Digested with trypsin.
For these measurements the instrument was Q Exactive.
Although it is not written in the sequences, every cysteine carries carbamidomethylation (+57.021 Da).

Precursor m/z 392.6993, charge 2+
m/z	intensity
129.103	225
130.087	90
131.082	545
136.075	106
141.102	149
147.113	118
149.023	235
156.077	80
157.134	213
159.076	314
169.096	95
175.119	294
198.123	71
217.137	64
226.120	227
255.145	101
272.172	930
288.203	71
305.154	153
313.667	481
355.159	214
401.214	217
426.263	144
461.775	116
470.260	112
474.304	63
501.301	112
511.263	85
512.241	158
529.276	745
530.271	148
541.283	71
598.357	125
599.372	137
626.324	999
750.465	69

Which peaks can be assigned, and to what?
y5 626.324, y2 272.172, y4 529.276, a2 131.082, y5^2 313.667, b2 159.076, y1 175.119, internal PQ 226.120, y3 401.214, internal PQE 355.159, y4-NH3 512.241, y5-NH3^2 305.154, y2-NH3 255.145, y4-H2O 511.263, internal PQ-CO 198.123

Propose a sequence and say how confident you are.
GTPQEPR (prob. 0.99)